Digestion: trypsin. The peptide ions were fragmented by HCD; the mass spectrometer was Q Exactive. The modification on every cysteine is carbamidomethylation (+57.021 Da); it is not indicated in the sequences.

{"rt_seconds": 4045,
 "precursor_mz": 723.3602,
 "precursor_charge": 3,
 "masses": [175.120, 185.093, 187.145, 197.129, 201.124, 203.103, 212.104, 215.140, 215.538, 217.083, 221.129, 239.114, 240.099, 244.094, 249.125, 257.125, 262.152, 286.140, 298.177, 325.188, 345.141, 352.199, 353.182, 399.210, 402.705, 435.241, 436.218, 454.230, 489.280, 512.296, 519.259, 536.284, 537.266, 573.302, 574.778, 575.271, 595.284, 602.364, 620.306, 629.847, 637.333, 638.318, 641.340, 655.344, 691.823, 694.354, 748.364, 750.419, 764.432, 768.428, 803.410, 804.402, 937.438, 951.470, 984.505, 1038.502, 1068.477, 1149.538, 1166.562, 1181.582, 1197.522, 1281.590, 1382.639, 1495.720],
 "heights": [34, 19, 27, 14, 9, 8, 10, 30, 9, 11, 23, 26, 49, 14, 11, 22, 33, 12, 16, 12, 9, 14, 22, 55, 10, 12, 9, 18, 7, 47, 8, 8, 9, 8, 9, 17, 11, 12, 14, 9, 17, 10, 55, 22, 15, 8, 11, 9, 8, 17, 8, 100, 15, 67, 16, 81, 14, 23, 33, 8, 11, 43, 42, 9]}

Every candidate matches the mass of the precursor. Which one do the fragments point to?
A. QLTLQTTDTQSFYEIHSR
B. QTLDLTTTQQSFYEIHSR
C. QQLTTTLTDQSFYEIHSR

Option C. Matched b and y ions stand at 12 for A, 10 for B and 16 for C.

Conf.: 99%
Fragment ions: 175.120 = y1, 185.093 = int(TT-H2O), 187.145 = int(LT-CO), 197.129 = int(LT-H2O), 203.103 = int(TT), 215.140 = int(LT), 217.083 = int(TD), 239.114 = b2-H2O, 240.099 = b2-NH3, 244.094 = int(DQ), 257.125 = b2, 262.152 = y2, 345.141 = int(TDQ), 352.199 = b3-H2O, 353.182 = b3-NH3, 399.210 = y3, 402.705 = y6 2+, 454.230 = b4-NH3, 512.296 = y4, 574.778 = y9-H2O 2+, 575.271 = y9-NH3 2+, 641.340 = y5, 655.344 = b6-H2O, 691.823 = y11 2+, 748.364 = y12 2+, 768.428 = b7-H2O, 804.402 = y6, 951.470 = y7, 984.505 = b9-H2O, 1038.502 = y8, 1149.538 = y9-NH3, 1166.562 = y9, 1281.590 = y10, 1382.639 = y11, 1495.720 = y12